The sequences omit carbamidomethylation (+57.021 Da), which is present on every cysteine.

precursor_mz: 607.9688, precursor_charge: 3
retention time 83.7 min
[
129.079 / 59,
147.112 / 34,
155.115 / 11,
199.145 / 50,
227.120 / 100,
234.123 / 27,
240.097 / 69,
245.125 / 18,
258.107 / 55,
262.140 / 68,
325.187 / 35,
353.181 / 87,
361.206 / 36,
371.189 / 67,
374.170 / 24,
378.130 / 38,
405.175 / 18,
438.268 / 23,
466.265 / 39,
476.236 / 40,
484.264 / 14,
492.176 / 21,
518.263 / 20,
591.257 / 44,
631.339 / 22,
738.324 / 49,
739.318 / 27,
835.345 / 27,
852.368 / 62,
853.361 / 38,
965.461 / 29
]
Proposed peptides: {"EQLIFPEINFDDVDK": "99%"}
Modified residues: none
Calculated monoisotopic mass: 1820.8832 Da
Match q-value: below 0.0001
Source protein: Large ribosomal subunit protein uL5 (rplE, Q97SV1)
Position in protein: 135-149
Species: Streptococcus pneumoniae
Observed mass: 1820.885 Da
Ions assigned: 353.18 [b3-H2O]; 240.10 [b2-H2O]; 262.14 [y2]; 371.19 [b3]; 852.37 [y7]; 258.11 [b2]; 738.32 [y6]; 591.26 [y5]; 476.24 [y4]; 466.27 [b4-H2O]; 378.13 [internal-FDD]; 361.21 [y3]; 147.11 [y1]; 835.35 [y7-NH3]; 374.17 [internal-FPE]; 631.34 [b5]; 245.13 [internal-FP]

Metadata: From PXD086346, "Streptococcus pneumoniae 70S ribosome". The sample material stems from Streptococcus pneumoniae TIGR4. Experimental condition: strain: TIGR4; material: purified 70S ribosome; genotype: wild type; extract: in-gel trypsin digest, three gel slices. The protease used was trypsin. Instrument for these spectra: Q Exactive HF.